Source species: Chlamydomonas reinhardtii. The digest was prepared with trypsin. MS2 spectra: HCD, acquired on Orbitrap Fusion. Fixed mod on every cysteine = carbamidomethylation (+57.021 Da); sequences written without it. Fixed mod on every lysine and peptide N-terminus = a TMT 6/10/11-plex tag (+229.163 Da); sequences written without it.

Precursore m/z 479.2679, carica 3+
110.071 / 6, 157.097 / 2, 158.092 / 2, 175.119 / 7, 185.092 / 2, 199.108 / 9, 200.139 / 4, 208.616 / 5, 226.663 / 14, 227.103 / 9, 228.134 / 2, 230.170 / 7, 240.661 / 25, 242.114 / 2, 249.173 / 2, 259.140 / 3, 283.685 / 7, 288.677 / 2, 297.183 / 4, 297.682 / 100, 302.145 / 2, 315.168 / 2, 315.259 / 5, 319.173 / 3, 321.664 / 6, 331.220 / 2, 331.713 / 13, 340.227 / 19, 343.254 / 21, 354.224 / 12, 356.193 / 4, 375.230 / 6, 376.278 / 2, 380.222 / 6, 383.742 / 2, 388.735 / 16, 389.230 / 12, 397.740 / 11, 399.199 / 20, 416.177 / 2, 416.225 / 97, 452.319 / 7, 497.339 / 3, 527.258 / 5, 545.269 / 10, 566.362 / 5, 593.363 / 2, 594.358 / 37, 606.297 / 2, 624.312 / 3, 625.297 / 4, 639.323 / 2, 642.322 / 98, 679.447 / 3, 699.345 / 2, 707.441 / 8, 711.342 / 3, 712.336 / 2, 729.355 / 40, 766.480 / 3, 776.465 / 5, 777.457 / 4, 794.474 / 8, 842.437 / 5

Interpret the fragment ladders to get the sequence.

The precursor ion (m/z 479.2679, charge 3+) has a neutral mass of 1434.782 Da.

y series, reading in from the C-terminus, initial value water plus a proton (19.018):
y1 175.119: +156.101 = R
y3 319.173: +144.054 = a mass that would fit G + S
y4 416.225: +97.052 = P
y5 545.269: +129.044 = E
y6 642.322: +97.053 = P
y7 729.355: +87.033 = S
y8 842.437: +113.082 = L/I
Going from the last y ion to the whole peptide (MH+): 593.35 = an unread stretch

b series (read from the N-terminus; start 1.007, a proton):
b1 343.254: +342.247 = L/I with the terminal +229.16
b3 594.358: +251.104 = a mass that would fit H + N
b4 707.441: +113.083 = L/I
b5 794.474: +87.033 = S

These steps get as far as L{251.104}LSPEP{144.054}R, leaving the gaps open. Each L may be isoleucine.

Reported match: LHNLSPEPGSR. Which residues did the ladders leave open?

- HN: calculated 251.102, observed 251.104
- GS: calculated 144.053, observed 144.054
Calculated mass 1434.778 Da; observed 1434.782 Da.

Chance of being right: 0.99
Assignments: 110.071 imm H, 157.097 int SP-CO, 158.092 y1-NH3, 175.119 y1, 185.092 int SP, 199.108 int PE-CO, 200.139 int NL-CO, 208.616 y4^2, 227.103 int PE, 228.134 int NL, 230.170 tag ion, 240.661 b2^2, 242.114 int PGS, 288.677 b3-H2O^2, 297.682 b3^2, 302.145 y3-NH3, 315.168 int NLS, 315.259 a1, 319.173 y3, 321.664 y6^2, 343.254 b1, 354.224 b4^2, 388.735 b5-H2O^2, 389.230 b5-NH3^2, 397.740 b5^2, 399.199 y4-NH3, 416.225 y4, 452.319 a2, 527.258 y5-H2O, 545.269 y5, 566.362 a3, 594.358 b3, 624.312 y6-H2O, 625.297 y6-NH3, 642.322 y6, 679.447 a4, 707.441 b4, 711.342 y7-H2O, 729.355 y7, 766.480 a5, 776.465 b5-H2O, 794.474 b5, 842.437 y8